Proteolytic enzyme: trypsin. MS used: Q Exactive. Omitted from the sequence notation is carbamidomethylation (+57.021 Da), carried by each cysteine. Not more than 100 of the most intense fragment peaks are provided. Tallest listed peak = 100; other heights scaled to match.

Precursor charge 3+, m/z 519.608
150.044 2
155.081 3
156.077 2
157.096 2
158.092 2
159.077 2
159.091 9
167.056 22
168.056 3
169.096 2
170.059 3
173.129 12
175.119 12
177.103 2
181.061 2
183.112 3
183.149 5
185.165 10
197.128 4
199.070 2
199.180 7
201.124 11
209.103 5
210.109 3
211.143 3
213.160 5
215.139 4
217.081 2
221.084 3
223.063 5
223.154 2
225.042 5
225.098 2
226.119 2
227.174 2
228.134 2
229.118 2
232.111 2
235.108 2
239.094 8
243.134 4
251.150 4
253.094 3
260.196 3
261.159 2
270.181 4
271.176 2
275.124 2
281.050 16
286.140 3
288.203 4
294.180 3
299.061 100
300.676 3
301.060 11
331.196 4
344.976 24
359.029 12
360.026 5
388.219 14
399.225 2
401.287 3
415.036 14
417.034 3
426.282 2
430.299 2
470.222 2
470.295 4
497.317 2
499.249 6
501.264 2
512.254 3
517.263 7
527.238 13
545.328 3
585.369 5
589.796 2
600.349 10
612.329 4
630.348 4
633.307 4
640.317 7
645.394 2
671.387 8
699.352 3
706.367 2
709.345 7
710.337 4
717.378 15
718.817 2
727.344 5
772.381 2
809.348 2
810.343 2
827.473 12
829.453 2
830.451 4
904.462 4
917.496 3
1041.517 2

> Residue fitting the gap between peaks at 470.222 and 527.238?
Here the gap is 57.016, a match for glycine (G) with its residue mass of 57.021.

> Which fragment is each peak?
m/z 331.196: y(3)+ +PSK
m/z 388.219: y(4)+ +G
m/z 517.263: y(5)+ +E
m/z 630.348: y(6)+ +I
m/z 717.378: y(7)+ +S
m/z 830.451: y(8)+ +L
m/z 917.496: y(9)+ +S
m/z 209.103: b(2)+ +HA
m/z 470.222: b(5)+ +GFG
m/z 527.238: b(6)+ +G
m/z 640.317: b(7)+ +L
m/z 727.344: b(8)+ +S
m/z 157.096: y(3)-H2O++
m/z 499.249: y(5)-H2O+
m/z 612.329: y(6)-H2O+
m/z 709.345: b(8)-H2O+

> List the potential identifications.
HAGFGGLSLSIEGPSK
Estimated probability: 0.99

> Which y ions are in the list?
y3, y4, y5, y6, y7, y8 and y9.

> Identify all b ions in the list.
b2, b5, b6, b7 and b8.